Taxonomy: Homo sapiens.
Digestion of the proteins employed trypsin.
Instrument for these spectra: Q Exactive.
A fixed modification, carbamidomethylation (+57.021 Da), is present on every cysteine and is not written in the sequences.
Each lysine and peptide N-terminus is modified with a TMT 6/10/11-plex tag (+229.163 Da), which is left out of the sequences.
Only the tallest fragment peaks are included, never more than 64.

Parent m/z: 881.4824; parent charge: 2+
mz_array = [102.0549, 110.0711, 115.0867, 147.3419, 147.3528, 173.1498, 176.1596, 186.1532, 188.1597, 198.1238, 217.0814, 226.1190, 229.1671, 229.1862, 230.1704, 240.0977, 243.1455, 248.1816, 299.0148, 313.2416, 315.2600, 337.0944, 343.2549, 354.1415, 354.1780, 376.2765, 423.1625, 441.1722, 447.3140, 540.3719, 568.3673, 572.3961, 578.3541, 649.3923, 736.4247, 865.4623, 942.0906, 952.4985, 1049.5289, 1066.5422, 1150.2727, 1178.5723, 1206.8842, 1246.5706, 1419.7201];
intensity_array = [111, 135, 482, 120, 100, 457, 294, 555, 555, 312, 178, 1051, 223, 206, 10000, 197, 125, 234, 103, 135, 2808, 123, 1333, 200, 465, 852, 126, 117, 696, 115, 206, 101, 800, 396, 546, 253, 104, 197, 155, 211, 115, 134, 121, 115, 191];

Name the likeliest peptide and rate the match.
1. IPQQNSESAMAK (high, 99%)

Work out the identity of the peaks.
intact tag = 230.1704, a1 = 315.2600, b1 = 343.2549, y1 = 376.2765, y3 = 578.3541, y2 = 447.3140, y5 = 736.4247, internal-PQQ = 354.1780, y4 = 649.3923, y6 = 865.4623, y8 = 1066.5422, b3 = 568.3673, y7 = 952.4985, y11 = 1419.7201, a3 = 540.3719, imm(E) = 102.0549

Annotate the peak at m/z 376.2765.
You are looking at y1 at m/z 376.2765, which corresponds to the last residue (K), charge 1+.

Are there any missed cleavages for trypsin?
None.

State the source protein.
Polyadenylate-binding protein-interacting protein 1 (PAIP1, Q9H074), residues 104 to 115.

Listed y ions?
y1, y2, y3, y4, y5, y6, y7, y8 and y11.